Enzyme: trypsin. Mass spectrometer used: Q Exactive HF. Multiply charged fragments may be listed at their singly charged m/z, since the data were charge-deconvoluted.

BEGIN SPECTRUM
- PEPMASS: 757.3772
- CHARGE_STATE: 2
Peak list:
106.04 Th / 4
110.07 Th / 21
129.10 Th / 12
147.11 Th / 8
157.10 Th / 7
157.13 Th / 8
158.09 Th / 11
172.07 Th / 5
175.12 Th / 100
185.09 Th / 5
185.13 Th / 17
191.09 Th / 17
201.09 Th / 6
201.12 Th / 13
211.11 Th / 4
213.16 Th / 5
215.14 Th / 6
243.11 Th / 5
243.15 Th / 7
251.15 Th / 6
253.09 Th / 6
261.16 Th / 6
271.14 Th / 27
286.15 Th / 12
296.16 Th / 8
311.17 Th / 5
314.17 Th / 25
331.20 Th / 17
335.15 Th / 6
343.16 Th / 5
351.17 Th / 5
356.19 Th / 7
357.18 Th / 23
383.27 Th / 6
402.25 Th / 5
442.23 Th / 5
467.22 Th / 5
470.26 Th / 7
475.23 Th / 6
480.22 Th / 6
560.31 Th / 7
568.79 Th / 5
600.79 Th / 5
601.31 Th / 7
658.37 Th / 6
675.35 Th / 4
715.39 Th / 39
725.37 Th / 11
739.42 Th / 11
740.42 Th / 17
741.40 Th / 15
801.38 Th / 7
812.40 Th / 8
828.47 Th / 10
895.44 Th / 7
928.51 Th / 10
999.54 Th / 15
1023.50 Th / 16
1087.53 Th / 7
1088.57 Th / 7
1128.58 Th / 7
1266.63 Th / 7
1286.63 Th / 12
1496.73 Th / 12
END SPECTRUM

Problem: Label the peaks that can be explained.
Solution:
175.12 y1
402.25 y4
560.31 y6
675.35 y7
812.40 y8
480.22 y9++
600.79 y12++
185.13 b2
314.17 b3
158.09 y1-NH3
895.44 y9-CH4SO
1023.50 y11-CH4SO
568.79 y12-CH4SO++
296.16 b3-H2O
157.13 a2
110.07 immonium H

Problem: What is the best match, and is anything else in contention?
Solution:
1. LAELGAM(ox)HDSAAGVR, near certain

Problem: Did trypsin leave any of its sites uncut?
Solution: No missed sites.